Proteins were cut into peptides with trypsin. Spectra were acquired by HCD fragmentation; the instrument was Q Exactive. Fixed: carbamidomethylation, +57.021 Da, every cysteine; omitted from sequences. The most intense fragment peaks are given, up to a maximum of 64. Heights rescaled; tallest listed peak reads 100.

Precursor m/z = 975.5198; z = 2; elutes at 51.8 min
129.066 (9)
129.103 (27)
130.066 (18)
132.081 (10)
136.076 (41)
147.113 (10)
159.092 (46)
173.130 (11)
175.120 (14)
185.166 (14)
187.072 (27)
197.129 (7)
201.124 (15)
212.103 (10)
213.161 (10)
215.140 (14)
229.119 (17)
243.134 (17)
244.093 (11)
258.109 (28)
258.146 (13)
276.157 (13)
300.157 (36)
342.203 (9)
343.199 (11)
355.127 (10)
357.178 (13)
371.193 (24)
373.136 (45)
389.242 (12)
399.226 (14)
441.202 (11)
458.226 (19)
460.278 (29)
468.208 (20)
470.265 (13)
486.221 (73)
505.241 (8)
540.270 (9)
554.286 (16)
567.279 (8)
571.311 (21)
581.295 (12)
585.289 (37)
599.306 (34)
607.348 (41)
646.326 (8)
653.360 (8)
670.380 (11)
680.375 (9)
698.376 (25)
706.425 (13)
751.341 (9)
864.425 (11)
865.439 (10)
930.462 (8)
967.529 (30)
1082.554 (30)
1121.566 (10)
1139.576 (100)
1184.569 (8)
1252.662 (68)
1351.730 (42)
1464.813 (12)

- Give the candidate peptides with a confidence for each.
  LN[Deamidated]AGEIVIGDGGFVFALEK
Posterior probability: 98%

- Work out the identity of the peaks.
  129.07 (internal AG), 129.10 (y1-18), 147.11 (y1), 185.17 (internal IV-28), 187.07 (internal N[Deamidated]A), 201.12 (a2), 213.16 (internal IV), 215.14 (internal EI-28), 229.12 (b2), 243.13 (internal EI), 244.09 (internal N[Deamidated]AG), 258.11 (internal AGE), 258.15 (y2-18), 276.16 (y2), 300.16 (b3), 342.20 (internal EIV), 357.18 (b4), 371.19 (internal AGEI), 373.14 (internal N[Deamidated]AGE), 389.24 (y3), 399.23 (internal GEIV), 458.23 (a5), 460.28 (y4), 468.21 (b5-18), 486.22 (b5), 571.31 (a6), 581.30 (b6-18), 599.31 (b6), 607.35 (y5), 670.38 (a7), 698.38 (b7), 967.53 (y9), 1082.55 (y10), 1121.57 (y11-18), 1139.58 (y11), 1252.66 (y12), 1351.73 (y13), 1464.81 (y14)

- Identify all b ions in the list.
  b2, b3, b4, b5, b6 and b7.

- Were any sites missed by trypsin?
  No missed cleavages.

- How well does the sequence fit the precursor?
  Error in ppm: +5.4 (calculated m/z 975.5146).